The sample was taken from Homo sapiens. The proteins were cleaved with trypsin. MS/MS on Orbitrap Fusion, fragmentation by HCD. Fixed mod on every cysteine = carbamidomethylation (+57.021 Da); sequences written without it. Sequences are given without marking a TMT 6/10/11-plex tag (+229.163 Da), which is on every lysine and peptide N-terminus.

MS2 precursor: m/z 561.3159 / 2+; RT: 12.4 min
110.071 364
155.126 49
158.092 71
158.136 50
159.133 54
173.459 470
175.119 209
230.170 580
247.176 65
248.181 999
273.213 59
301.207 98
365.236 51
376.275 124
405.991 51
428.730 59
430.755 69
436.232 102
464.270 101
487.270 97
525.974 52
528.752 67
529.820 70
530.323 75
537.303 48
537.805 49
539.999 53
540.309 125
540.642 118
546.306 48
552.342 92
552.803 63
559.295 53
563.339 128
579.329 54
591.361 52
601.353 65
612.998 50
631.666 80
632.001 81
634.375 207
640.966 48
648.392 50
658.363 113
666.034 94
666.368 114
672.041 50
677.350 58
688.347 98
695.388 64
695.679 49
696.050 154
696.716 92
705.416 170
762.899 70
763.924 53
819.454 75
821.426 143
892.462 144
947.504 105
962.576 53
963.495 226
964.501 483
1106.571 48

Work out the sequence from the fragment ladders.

Charge 2+ and m/z 561.3159 put the neutral mass of the precursor at 1120.617 Da.

y fragments, read from the C-terminus, starting with one water and one proton (19.018):
y1 175.119: +156.101 = R
y(n) 559.295: +384.176 = residues not identified by this step
y(n) 658.363: +99.068 = V
y(n) 821.426: +163.063 = Y
From the last y ion up to MH+: 300.20 = A with the terminal +229.16

b series, reading in from the N-terminus, initial value a proton (1.007):
b1 301.207: +300.200 = A with the terminal +229.16
b2 464.270: +163.063 = Y
b3 563.339: +99.069 = V
b4 634.375: +71.036 = A
b5 705.416: +71.041 = A
b6 819.454: +114.038 = N
The gap from the last b ion to the whole peptide (MH+, less water) is 284.16, which corresponds to a gap that fits Q + R (order open)

Between the cleavages of b 819.454 and y 175.119, by the precursor mass: 128.06 = Q

Sequence matched: AYVAANQR (theoretical mass 1120.619 Da).

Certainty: firm
Labelled peaks: 175.119 (y1) | 559.295 (y5) | 658.363 (y6) | 821.426 (y7) | 301.207 (b1) | 464.270 (b2) | 563.339 (b3) | 634.375 (b4) | 705.416 (b5) | 819.454 (b6) | 158.092 (y1-NH3) | 273.213 (a1) | 552.803 (prec-NH3^2+) | 230.170 (whole tag)